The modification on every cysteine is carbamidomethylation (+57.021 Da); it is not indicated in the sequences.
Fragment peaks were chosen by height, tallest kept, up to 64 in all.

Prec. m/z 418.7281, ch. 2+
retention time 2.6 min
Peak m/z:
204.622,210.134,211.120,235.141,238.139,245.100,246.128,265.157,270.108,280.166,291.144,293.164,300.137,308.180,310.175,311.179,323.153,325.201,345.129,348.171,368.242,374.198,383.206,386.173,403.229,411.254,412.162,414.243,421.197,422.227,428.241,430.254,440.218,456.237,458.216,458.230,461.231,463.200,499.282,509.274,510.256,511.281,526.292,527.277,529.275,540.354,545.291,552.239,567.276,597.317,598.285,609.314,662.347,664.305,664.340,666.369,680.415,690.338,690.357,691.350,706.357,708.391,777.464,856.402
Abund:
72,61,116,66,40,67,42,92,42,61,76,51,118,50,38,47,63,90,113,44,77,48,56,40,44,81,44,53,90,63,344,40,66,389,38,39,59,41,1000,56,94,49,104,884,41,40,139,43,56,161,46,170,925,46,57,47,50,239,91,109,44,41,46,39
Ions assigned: y(2) +YK at 310.175; y(6)^2 at 383.206; b(3) +ARP at 325.201; b(4) +M at 456.237; b(5) +A at 527.277; b(6) +Y at 690.338; b(2)-18 at 210.134; b(2)-17 at 211.120; b(5)-17 at 510.256; a(4) at 428.241; a(5) at 499.282; a(6) at 662.347; int PMA at 300.137; int PMAY at 463.200
Proposed sequence: ARPMAYK
Confidence: 0.98
Mods: none
Molecular formula: C37H61N11O9S
Monoisotopic mass: 835.4374 Da
Precursor error: +5.0 ppm
Measured neutral mass: 835.442 Da

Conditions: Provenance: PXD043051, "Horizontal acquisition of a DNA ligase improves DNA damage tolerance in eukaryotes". The sample was obtained from Adineta vaga. Soluble protein extraction by Dounce lysis, dialysis, FASP tryptic digestion, nanoUHPLC (C18 25 cm) on timsTOF Pro (Bruker) nanoLC-MS/MS. The sample was digested using trypsin. What were the spectra measured on? timsTOF Pro.